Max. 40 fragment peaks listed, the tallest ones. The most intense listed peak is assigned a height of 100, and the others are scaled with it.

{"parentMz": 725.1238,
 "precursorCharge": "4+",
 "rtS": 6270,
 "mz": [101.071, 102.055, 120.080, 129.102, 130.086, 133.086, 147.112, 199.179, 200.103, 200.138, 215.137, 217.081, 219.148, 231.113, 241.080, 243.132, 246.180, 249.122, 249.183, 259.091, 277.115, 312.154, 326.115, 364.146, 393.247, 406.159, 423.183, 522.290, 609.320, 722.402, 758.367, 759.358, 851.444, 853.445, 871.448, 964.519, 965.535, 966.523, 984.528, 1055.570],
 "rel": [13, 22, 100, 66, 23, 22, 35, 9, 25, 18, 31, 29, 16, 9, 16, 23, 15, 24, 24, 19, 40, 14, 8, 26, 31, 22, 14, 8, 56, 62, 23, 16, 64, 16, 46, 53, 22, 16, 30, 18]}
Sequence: AKLSQDDLLAQFEEMTLIELSEFVK - 0.99
Elemental formula: C130H209N29O43S; Calculated mass: 2896.4780 Da; Explained intensity: 86%; Bond coverage: 13 of 24; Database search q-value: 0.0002; Protein match: Large ribosomal subunit protein bL12 (rplL, P41102); Protein's organism: Streptomyces coelicolor; Observed mass: 2896.466 Da; Residues the ladder does not order: A1-K2, L3-D7, Q11-L17
Fragment ions: [(101.071, "Q immonium"), (102.055, "E immonium"), (120.080, "F immonium"), (129.102, "y1-H2O"), (130.086, "y1-NH3"), (147.112, "y1"), (200.103, "AQ internal"), (200.138, "b2"), (215.137, "TL internal"), (217.081, "SE internal"), (241.080, "EE-H2O internal"), (243.132, "IE internal"), (246.180, "y2"), (249.122, "FE-CO internal"), (259.091, "EE internal"), (277.115, "FE internal"), (364.146, "SEF internal"), (393.247, "y3"), (406.159, "FEE internal"), (522.290, "y4"), (609.320, "y5"), (722.402, "y6"), (758.367, "b7"), (851.444, "y7"), (853.445, "b8-H2O"), (871.448, "b8"), (964.519, "y8"), (966.523, "b9-H2O"), (984.528, "b9"), (1055.570, "b10")]

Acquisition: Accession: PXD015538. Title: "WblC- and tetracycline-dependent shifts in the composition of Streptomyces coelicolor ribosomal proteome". In terms of species, the sample is from Streptomyces coelicolor A3(2). Recorded for this sample: strain: A3(2); material: 70S ribosome fraction; genotype: wild type; treatment: untreated. The digestion used trypsin. Acquired on Q Exactive with HCD.